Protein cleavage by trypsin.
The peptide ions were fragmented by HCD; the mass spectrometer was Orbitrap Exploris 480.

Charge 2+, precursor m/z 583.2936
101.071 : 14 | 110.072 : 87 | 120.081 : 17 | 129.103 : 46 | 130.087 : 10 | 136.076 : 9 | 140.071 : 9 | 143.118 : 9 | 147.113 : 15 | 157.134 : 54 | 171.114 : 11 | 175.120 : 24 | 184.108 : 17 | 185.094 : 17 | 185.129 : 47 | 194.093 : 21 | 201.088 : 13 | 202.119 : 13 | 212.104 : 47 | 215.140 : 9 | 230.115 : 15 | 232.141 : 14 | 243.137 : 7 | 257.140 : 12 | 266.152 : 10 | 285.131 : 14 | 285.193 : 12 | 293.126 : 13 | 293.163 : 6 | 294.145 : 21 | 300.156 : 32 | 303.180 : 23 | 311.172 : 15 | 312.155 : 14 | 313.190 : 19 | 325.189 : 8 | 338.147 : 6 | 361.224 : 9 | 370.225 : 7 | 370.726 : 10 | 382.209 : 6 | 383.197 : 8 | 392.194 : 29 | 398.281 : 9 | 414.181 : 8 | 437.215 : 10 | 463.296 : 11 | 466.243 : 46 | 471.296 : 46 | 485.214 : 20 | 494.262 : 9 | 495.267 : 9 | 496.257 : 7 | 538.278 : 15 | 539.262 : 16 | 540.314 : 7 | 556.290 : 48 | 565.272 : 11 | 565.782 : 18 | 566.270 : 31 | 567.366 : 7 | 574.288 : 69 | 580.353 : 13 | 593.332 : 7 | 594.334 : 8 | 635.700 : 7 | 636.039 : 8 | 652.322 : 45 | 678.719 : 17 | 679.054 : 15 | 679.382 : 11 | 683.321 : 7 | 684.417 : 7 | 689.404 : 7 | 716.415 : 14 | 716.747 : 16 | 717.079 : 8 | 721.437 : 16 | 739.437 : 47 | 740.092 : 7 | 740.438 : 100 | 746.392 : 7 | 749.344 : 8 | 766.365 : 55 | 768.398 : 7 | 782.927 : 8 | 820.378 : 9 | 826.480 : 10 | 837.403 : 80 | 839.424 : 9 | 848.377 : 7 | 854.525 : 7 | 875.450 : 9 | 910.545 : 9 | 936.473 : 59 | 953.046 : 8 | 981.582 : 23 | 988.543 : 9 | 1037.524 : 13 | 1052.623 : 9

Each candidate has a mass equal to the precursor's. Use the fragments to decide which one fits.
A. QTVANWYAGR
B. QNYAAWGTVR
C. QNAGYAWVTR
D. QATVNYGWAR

A

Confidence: 0.99
Identified fragments: 175.120 (y1), 232.141 (y2), 303.180 (y3), 466.243 (y4), 652.322 (y5), 766.365 (y6), 837.403 (y7), 936.473 (y8), 1037.524 (y9), 230.115 (b2), 749.344 (y6-NH3), 820.378 (y7-NH3), 212.104 (b2-H2O), 311.172 (b3-H2O), 312.155 (b3-NH3), 382.209 (b4-H2O), 383.197 (b4-NH3), 496.257 (b5-H2O), 683.321 (b6-NH3), 101.071 (a1), 202.119 (a2), 574.288 (precursor-H2O++), 136.076 (imm. Y)